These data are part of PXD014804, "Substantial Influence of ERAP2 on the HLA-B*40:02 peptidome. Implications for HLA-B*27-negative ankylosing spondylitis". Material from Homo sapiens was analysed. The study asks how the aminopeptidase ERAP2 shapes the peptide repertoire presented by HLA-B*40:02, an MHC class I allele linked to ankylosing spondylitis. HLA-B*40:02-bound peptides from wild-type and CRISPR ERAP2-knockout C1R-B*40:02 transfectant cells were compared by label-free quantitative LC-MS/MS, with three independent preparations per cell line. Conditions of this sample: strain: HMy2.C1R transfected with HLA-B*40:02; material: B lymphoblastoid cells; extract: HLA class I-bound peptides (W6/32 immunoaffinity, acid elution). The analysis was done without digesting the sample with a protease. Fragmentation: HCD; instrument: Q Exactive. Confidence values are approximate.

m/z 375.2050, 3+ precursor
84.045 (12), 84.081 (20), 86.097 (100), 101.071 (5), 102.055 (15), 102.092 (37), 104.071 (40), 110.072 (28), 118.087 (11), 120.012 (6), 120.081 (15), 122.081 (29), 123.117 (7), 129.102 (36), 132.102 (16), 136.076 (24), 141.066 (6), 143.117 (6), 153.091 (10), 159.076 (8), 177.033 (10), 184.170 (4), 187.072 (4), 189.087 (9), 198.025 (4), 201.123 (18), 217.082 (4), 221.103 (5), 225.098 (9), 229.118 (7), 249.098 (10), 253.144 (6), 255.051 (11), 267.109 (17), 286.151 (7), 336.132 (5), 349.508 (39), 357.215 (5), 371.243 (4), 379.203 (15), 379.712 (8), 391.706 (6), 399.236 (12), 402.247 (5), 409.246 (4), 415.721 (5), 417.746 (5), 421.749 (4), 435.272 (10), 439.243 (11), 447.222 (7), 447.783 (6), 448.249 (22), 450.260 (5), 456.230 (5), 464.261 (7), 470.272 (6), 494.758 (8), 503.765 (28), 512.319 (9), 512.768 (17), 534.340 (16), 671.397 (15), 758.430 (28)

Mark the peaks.
Imm-E-18 84.05, Imm-L/I 86.10, Imm-E 102.06, Imm-H 110.07, Imm-F 120.08, y1 132.10, a2 201.12, b2 229.12, y3 435.27, y7-18^2 439.24, y7^2 448.25, y8-18^2 503.77, y8^2 512.77, y4 534.34, y5 671.40, y6 758.43

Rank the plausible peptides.
1) VEHSHVRFL (0.99)

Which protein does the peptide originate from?
Ras-related GTP-binding protein A (RRAGA, Q7L523), residues 45 to 53; it is shared, with other genes numbering 1.

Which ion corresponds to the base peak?
The ion Imm-L/I accounts for m/z 86.097: the immonium ion of leucine or isoleucine.